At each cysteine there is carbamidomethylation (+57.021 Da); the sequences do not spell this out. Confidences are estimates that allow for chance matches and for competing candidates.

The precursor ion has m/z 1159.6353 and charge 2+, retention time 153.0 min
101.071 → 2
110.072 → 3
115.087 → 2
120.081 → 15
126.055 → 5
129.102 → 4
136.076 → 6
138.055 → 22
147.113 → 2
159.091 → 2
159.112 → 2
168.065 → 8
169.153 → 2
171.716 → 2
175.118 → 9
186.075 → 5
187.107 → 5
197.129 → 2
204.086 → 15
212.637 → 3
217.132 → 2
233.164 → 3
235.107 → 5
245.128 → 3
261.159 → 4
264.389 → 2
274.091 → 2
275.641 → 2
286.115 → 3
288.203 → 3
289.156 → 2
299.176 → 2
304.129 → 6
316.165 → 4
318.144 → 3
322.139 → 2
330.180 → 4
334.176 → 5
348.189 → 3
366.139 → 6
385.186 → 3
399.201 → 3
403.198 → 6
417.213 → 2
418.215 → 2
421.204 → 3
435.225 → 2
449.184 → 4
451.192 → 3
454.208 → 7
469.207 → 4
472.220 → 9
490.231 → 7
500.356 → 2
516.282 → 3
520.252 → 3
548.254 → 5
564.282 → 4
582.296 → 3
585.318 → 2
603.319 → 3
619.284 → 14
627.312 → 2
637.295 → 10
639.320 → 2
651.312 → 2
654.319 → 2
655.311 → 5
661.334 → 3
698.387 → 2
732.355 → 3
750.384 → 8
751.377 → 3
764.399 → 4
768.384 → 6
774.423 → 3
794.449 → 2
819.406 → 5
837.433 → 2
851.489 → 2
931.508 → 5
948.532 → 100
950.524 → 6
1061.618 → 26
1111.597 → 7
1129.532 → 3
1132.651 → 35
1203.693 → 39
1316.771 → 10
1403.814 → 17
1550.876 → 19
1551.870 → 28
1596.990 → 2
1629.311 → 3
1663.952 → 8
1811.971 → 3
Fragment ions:
y(1) +R	175.12
y(2) +L	288.20
y(4) +VL	500.36
y(6) +YM	794.45
y(7) +G	851.49
y(8) +P	948.53
y(9) +I	1061.62
y(10) +A	1132.65
y(11) +A	1203.69
y(12) +L	1316.77
y(13) +S	1403.81
y(14) +F	1550.88
y(15) +I	1663.95
b(2) +SV	187.11
b(3) +F	334.18
b(4) +S	421.20
b(6) +SF	655.31
b(7) +I	768.38
y(8)-NH3	931.51
b(3)-H2O	316.17
b(4)-H2O	403.20
b(5)-H2O	490.23
b(6)-H2O	637.30
b(7)-H2O	750.38
a(2)	159.11
a(6)	627.31
int FI-CO	233.16
int FS	235.11
int FI	261.16
int FSS-H2O	304.13
int PGY	318.14
int FSS	322.14
int SFI-H2O	330.18
int SFI	348.19
int SSFI	435.23
int PGYM	449.18
int FSSF	469.21
int PGYMV	548.25
int PGYMVL	661.33
F immonium	120.08
Y immonium	136.08
y(14) 13C	1551.87
Plausible peptides:
* SVFSSFIFSLAAIPGYMVLLR - 0.99
Mods: none
Chemical formula: C112H172N24O27S
Calculated monoisotopic mass: 2317.2544 Da
Precursor mass error: +0.7 ppm
Explained intensity: 67%
Cleavages seen: 16 of 20
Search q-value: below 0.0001
Taxon: Mus musculus
Precursor neutral mass: 2317.256 Da

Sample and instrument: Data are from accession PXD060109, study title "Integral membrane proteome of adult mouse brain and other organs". Sample source (organism): Mus musculus. Conditions of this sample: genotype: wild type; material: kidney; extract: integral membrane fraction (carbonate-extracted); time: adult. The peptides result from digestion with trypsin.